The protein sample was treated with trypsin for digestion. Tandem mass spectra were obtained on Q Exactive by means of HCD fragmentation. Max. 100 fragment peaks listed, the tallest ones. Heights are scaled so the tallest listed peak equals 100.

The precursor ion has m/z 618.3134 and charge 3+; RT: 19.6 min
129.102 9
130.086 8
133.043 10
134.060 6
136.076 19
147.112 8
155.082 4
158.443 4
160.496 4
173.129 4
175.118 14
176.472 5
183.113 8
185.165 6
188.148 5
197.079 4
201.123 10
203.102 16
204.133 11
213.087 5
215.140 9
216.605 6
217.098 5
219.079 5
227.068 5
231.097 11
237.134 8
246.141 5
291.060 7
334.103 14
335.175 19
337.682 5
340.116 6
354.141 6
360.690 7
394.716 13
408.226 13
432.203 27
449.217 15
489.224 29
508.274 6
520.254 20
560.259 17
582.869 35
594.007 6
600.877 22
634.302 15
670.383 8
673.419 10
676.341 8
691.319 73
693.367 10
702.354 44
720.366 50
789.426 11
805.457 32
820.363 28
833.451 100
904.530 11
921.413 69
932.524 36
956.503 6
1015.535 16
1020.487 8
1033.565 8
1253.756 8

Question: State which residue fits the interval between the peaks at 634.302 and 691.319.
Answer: Delta = 57.017; match: glycine (G) (residue mass 57.021).

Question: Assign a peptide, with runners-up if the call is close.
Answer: FRDTVTLVTEGNANMGK
Confidence: 0.99

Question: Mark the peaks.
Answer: 129.102 -> y1-H2O, 130.086 -> y1-NH3, 147.112 -> y1, 173.129 -> int TV-CO, 183.113 -> int TV-H2O, 201.123 -> int TV, 203.102 -> int TE-CO, 204.133 -> y2, 213.087 -> int TE-H2O, 215.140 -> int TL, 231.097 -> int TE, 335.175 -> y3, 360.690 -> b6++, 408.226 -> b7-H2O++, 449.217 -> y4, 508.274 -> b9-H2O++, 520.254 -> b4, 634.302 -> y6, 691.319 -> y7, 702.354 -> b6-H2O, 720.366 -> b6, 805.457 -> a7, 820.363 -> y8, 833.451 -> b7, 904.530 -> a8, 921.413 -> y9, 932.524 -> b8, 1020.487 -> y10, 1033.565 -> b9

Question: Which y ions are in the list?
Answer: y1, y2, y3, y4, y6, y7, y8, y9 and y10.

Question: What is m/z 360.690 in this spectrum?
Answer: m/z 360.690, ion b6++, the first 6 residues (FRDTVT), charge 2+.